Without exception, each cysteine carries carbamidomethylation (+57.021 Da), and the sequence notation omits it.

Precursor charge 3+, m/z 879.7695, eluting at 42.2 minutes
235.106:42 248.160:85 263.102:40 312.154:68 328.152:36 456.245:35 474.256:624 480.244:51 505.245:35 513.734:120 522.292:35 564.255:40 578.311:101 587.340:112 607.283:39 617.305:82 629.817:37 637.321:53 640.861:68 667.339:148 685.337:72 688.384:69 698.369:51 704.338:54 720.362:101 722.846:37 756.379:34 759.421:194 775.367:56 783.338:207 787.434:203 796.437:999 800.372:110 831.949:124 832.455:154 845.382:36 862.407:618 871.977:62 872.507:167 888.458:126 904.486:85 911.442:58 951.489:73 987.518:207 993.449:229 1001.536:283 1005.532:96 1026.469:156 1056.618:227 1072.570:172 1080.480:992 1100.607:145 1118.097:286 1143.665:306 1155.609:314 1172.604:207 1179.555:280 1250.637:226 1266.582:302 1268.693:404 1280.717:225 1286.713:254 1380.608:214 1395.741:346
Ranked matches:
#1 RANYYDKDLFTGIEANVSANFTK - highly likely, 90%
Chemical formula: C118H177N31O38
Monoisotopic mass: 2636.2871 Da
Precursor error: -0.2 ppm
Explained intensity: 11%
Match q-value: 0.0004
Observed mass: 2636.287 Da
Order not fixed by the main ion series: R1-Y4, Y5-D6, L9-T11, I13-E14, A15-V17, S18-F21, T22-K23
Labelled peaks:
235.106 42 none
248.160 85 y2
263.102 40 none
312.154 68 none
328.152 36 none
456.245 35 none
474.256 624 none
480.244 51 none
505.245 35 b4
513.734 120 b8²⁺
522.292 35 none
564.255 40 none
578.311 101 none
587.340 112 none
607.283 39 none
617.305 82 y12-NH3²⁺
629.817 37 none
637.321 53 none
640.861 68 none
667.339 148 y6
685.337 72 b11-H2O²⁺
688.384 69 none
698.369 51 none
704.338 54 none
720.362 101 none
722.846 37 b12²⁺
756.379 34 none
759.421 194 none
775.367 56 none
783.338 207 b6
787.434 203 none
796.437 999 none
800.372 110 none
831.949 124 none
832.455 154 none
845.382 36 none
862.407 618 none
871.977 62 none
872.507 167 none
888.458 126 none
904.486 85 none
911.442 58 b7
951.489 73 y9
987.518 207 none
993.449 229 none
1001.536 283 none
1005.532 96 none
1026.469 156 b8
1056.618 227 none
1072.570 172 none
1080.480 992 none
1100.607 145 none
1118.097 286 none
1143.665 306 none
1155.609 314 none
1172.604 207 none
1179.555 280 none
1250.637 226 y12
1266.582 302 none
1268.693 404 none
1280.717 225 none
1286.713 254 none
1380.608 214 none
1395.741 346 none

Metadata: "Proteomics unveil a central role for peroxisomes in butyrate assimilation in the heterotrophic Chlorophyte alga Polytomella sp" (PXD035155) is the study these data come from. Taxonomy: Polytomella sp. SAG 198.80. Experimental condition: strain: SAG 198.80; material: cells; medium: HBP medium with butyrate (1 gC/L); time: exponential growth phase. The sample was digested using trypsin. The mass spectrometer used for acquisition was Q Exactive HF.